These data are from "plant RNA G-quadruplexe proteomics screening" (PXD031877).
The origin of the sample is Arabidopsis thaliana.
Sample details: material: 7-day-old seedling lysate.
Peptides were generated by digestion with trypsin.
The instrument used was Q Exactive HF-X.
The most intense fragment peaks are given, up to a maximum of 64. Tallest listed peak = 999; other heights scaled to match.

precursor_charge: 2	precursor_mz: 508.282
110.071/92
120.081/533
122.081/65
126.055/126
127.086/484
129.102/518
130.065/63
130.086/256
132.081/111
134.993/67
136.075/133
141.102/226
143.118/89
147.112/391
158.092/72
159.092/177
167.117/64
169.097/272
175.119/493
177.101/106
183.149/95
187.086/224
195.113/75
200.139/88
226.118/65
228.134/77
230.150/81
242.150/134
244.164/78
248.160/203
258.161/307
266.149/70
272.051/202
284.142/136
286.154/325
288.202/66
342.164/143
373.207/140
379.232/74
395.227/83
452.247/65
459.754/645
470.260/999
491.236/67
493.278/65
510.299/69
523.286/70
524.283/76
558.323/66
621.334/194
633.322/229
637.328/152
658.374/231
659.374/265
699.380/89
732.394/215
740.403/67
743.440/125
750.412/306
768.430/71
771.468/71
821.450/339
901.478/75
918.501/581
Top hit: PPALNQFTK
Confidence: 99%
PTMs: none
Chemical formula: C47H74N12O13
Matched intensity: 41%
Cleavages seen: 8 of 8
Measured neutral mass: 1014.549 Da
Specificity: one end was not made by the enzyme
Stretches of unproven order: none
Peak identities: 120.08 immonium F, 129.10 y1-H2O, 130.09 y1-NH3, 147.11 y1, 167.12 a2, 177.10 b2-H2O, 195.11 b2, 230.15 y2-H2O, 248.16 y2, 266.15 b3, 379.23 b4, 395.23 y3, 459.75 y8++, 493.28 b5, 523.29 y4, 524.28 internal PALNQ, 621.33 b6, 637.33 y5, 750.41 y6, 821.45 y7, 901.48 y8-NH3, 918.50 y8